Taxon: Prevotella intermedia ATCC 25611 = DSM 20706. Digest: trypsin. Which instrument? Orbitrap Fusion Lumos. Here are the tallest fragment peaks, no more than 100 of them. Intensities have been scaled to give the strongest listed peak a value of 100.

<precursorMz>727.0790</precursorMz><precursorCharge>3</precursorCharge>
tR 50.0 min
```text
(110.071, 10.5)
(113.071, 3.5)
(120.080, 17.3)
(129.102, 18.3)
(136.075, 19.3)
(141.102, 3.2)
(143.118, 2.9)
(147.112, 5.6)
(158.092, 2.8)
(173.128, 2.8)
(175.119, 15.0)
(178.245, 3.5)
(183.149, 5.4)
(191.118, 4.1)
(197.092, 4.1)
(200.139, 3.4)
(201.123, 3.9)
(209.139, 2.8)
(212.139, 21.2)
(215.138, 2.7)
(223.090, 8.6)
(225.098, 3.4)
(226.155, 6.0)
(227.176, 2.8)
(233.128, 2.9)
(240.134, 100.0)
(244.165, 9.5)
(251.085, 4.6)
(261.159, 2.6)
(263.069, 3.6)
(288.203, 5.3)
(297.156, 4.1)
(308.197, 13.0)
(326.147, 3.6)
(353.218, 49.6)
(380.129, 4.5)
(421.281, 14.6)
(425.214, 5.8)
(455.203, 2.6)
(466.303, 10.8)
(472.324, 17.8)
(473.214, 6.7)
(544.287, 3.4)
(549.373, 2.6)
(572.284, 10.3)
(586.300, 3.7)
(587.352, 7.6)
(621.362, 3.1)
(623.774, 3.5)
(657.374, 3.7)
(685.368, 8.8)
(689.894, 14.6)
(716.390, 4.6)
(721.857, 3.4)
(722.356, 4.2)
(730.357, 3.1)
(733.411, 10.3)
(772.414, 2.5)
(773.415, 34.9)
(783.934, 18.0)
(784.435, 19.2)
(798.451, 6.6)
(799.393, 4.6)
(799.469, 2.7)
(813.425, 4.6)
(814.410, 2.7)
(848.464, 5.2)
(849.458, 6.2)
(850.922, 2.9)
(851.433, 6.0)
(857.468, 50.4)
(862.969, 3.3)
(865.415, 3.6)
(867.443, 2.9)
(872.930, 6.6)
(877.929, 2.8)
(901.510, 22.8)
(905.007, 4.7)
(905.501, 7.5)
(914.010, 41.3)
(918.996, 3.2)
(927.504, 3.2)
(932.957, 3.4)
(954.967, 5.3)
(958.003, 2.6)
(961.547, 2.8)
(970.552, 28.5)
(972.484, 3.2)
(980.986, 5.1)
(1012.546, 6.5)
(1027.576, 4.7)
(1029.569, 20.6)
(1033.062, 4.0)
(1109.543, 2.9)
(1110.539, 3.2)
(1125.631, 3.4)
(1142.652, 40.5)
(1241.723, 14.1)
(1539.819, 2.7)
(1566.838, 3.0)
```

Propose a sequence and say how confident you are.
[Delta:H(2)C(2)]-VNLLFTSHVLQKGEDAILR
Estimated confidence: strong
Not ruled out: none found

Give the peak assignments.
240.134: b2; 857.468: y15++; 353.218: b3; 914.010: y16++; 1142.652: y10; 773.415: y7; 970.552: y17++; 901.510: y8; 212.139: a2; 1029.569: y9; 784.435: y14++ iso1; 783.934: y14++; 472.324: y4; 120.080: imm(F); 175.119: y1; 689.894: y12++; 1241.723: y11; 466.303: b4; 110.071: imm(H); 733.411: y13++; 587.352: y5; 905.501: y16-NH3++; 473.214: FTSH internal; 1012.546: y9-NH3; 425.214: TSHV internal; 288.203: y2; 848.464: y15-H2O++; 1027.576: y18++; 905.007: y16-H2O++; 716.390: y6; 326.147: TSH internal; 1125.631: y10-NH3; 225.098: SH internal; 621.362: y11++; 158.092: y1-NH3; 961.547: y17-H2O++; 227.176: LL internal; 261.159: LF internal

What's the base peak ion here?
Identity of m/z 240.134: b2 - the first 2 residues (VN), charge 1+.